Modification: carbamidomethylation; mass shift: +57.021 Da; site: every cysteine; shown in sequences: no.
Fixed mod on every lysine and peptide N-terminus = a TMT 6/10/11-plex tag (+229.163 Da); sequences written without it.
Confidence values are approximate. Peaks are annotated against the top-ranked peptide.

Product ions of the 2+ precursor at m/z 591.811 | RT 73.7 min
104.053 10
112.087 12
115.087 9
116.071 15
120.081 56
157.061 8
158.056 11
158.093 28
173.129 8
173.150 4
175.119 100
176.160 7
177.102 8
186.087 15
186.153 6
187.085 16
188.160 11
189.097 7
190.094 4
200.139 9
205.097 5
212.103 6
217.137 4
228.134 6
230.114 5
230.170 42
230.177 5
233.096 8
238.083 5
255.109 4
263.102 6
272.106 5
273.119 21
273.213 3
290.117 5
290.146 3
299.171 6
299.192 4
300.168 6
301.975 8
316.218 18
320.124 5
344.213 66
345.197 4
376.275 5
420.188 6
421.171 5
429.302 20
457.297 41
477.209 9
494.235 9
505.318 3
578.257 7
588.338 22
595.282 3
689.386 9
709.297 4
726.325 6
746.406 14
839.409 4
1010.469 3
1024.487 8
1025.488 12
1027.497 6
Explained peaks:
Imm-M	104.053
Imm-R-NH3	112.087
Imm-F	120.081
y1-NH3	158.093
y1	175.119
GF-CO internal	177.102
GF internal	205.097
cleaved tag	230.170
MT internal	233.096
FD internal	263.102
MTG-H2O internal	272.106
y2-NH3	273.119
MTG internal	290.117
y2	290.146
a1	316.218
GFD internal	320.124
b1	344.213
y3-NH3	420.188
TGFD internal	421.171
a2	429.302
b2	457.297
y4-NH3	477.209
y4	494.235
y5-NH3	578.257
b3	588.338
y5	595.282
b4	689.386
y6-NH3	709.297
y6	726.325
b5	746.406
y7	839.409
Sequence: NIMTGFDR, 99%
PTMs: only the fixed ones; Elemental formula: C48[13C]4H84N13[15N]O15S; Matched intensity: 71%; Protein: LD11307p (Dmel\CG8545, A1Z909); Precursor neutral mass: 1181.607 Da

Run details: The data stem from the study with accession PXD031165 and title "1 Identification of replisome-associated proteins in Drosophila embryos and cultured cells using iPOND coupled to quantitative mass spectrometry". Biological source: Drosophila melanogaster. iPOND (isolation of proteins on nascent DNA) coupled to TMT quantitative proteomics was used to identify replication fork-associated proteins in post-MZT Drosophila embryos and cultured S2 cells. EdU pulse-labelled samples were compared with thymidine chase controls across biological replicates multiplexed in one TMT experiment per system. Sample details: material: whole embryos; time: 3-5 h after egg laying (post-MZT); extract: iPOND streptavidin pull-down of EdU-labelled nascent chromatin; multiplexed conditions: EdU pulse and thymidine chase replicates. The sample was digested using trypsin. Dissociation method: HCD.